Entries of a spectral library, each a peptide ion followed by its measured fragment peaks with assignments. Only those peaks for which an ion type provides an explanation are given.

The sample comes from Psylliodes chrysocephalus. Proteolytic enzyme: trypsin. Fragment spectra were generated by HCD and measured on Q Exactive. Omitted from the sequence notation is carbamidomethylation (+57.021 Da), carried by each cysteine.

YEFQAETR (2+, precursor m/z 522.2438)
880.4192 [8.8] "y7+"
751.3719 [52.9] "y6+"
604.3063 [19.2] "y5+"
587.2740 [5.0] "y5-NH3+"
476.2469 [26.1] "y4+"
405.2076 [5.7] "y3+"
293.1124 [33.8] "b2+"
276.1653 [16.0] "y2+"
276.1327 [7.1] "FQ internal"
265.1180 [51.0] "a2+"
175.1187 [13.8] "y1+"
136.0757 [100.0] "Imm-Y"
120.0810 [16.3] "Imm-F"
101.0711 [5.4] "Imm-Q"
Est. probability: 99%

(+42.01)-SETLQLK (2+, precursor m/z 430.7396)
713.4153 [5.6] "y6-H2O+"
602.3854 [23.9] "y5+"
501.3394 [21.0] "y4+"
421.7328 [6.6] "parent-H2O++"
388.2553 [17.2] "y3+"
371.2285 [18.1] "y3-NH3+"
370.2439 [9.6] "y3-H2O+"
360.1384 [5.3] "b3+"
343.1966 [11.4] "TLQ internal"
342.1291 [10.2] "b3-H2O+"
260.1965 [35.7] "y2+"
259.0922 [5.2] "b2+"
242.1493 [11.8] "LQ internal"
241.0818 [23.6] "b2-H2O+"
215.1391 [7.5] "TL internal"
147.1127 [32.4] "y1+"
130.0862 [10.8] "y1-NH3+"
130.0498 [48.9] "b1+"
129.1024 [14.2] "y1-H2O+"
102.0553 [73.3] "a1+"
101.0713 [9.4] "Imm-Q"
86.0969 [100.0] "Imm-L/I"
84.0811 [7.8] "Imm-K-NH3"
84.0448 [10.1] "Imm-E-H2O"
60.0451 [14.5] "Imm-S"
Est. probability: 99%